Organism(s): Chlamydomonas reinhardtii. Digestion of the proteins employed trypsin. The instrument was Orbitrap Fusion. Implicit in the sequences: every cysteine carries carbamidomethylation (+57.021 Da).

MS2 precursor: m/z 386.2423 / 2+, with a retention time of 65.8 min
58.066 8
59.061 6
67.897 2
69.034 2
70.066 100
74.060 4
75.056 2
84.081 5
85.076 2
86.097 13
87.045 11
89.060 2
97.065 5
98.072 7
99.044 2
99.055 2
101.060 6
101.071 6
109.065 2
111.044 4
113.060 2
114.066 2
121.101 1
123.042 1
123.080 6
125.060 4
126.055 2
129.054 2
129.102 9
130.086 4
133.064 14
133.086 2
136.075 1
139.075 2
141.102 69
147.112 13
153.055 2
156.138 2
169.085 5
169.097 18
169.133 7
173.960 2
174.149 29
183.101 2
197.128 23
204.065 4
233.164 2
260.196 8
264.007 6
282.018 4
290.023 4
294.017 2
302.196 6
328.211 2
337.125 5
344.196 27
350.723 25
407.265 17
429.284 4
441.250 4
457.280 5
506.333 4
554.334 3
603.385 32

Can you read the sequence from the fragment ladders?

The precursor has m/z 386.2423 and charge 2+, which gives a neutral mass of 770.470 Da.

The y series goes from the C-terminus, and its starting value is water plus a proton (19.018):
y1 147.112: +128.094 = K
y2 260.196: +113.084 = L/I
y3 407.265: +147.069 = F
y4 506.333: +99.068 = V
y5 603.385: +97.052 = P
The last y ion falls 168.09 short of MH+, which corresponds to a gap that could be A + P

Partial sequence: [gap 168.09]PVFLK. I and L are not distinguished.

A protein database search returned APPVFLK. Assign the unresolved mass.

168.09 Da is AP, whose residues add up to 168.090.
The peptide's calculated mass is 770.469 Da.

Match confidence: 0.99
Annotation:
147.112: y_1
260.196: y_2
407.265: y_3
506.333: y_4
603.385: y_5
302.196: y_5++
350.723: y_6++
169.097: b_2
129.102: y_1-H2O
130.086: y_1-NH3
141.102: a_2
169.133: internal PV-CO
197.128: internal PV
344.196: internal PVF
441.250: internal PPVF
457.280: internal PVFL
554.334: internal PPVFL
70.066: immonium P
84.081: immonium K-NH3
86.097: immonium L/I